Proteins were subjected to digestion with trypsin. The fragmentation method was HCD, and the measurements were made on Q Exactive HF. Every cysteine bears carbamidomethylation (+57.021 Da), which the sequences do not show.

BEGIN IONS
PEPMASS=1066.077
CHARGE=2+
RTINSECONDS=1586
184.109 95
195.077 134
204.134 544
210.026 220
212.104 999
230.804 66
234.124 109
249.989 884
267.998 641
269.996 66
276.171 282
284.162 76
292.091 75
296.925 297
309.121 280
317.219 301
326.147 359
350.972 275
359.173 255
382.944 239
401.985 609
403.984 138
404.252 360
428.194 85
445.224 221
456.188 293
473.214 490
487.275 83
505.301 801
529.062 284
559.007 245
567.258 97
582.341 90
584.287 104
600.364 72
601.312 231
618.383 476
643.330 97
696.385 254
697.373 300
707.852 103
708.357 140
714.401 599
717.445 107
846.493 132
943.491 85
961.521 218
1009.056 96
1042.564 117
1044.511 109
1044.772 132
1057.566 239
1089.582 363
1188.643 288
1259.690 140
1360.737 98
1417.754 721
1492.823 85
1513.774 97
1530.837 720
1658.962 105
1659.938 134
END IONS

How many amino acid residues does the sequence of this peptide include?
Residues: 20.

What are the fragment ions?
y2	204.134
y3	317.219
y4	404.252
y5	505.301
y6	618.383
y7	717.445
y8	846.493
y9	961.521
y10	1089.582
y11	1188.643
y12	1259.690
y13	1360.737
y14	1417.754
y15	1530.837
y19^2	1009.056
b2	212.104
b3	326.147
b4	473.214
b5	601.312
b6	714.401
b9	943.491
b10	1042.564
b12^2	643.330
b13^2	707.852
b14	1513.774
y6-H2O	600.364
b2-NH3	195.077
b3-NH3	309.121
b4-NH3	456.188
b5-NH3	584.287
b6-H2O	696.385
b6-NH3	697.373
a2	184.109
precursor-NH3^2	1057.566
internal FK	276.171
internal PNF	359.173
b13^2 M+1	708.357

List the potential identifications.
{"NPNFKLGTAVQDEVITSLGK": "confident"}

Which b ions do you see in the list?
b2, b3, b4, b5, b6, b9, b10, b12, b13 and b14.

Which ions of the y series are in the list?
y2, y3, y4, y5, y6, y7, y8, y9, y10, y11, y12, y13, y14, y15 and y19.

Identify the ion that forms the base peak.
You are looking at b2 at m/z 212.104, which corresponds to the first 2 residues (NP), charge 1+.

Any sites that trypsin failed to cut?
1 missed: after K5.